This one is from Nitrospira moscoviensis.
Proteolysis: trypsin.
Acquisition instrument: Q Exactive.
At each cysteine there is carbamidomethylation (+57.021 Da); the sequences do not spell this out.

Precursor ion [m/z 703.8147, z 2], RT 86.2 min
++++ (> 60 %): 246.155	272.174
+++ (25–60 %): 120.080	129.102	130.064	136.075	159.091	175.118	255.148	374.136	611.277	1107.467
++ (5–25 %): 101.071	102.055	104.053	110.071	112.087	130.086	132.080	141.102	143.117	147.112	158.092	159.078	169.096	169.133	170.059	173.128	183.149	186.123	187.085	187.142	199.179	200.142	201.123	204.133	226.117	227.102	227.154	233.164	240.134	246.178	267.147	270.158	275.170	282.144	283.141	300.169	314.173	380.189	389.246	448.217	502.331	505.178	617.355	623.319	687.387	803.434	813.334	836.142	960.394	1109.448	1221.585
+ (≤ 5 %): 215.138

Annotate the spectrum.
112.087 (R-NH3 immonium), 120.080 (F immonium), 136.075 (Y immonium), 158.092 (y_1-NH3+), 159.091 (W immonium), 175.118 (y_1+), 246.155 (y_2+), 272.174 (a_2+), 300.169 (b_2+), 448.217 (y_4+), 611.277 (y_5+), 813.334 (y_7+), 960.394 (y_8+), 1107.467 (y_9+)

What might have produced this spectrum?
WIFFSDYSDAR
Probability: 90%

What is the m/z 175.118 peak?
The peak at m/z 175.118 is the ion y_1+, which here means the last residue (R), charge 1+.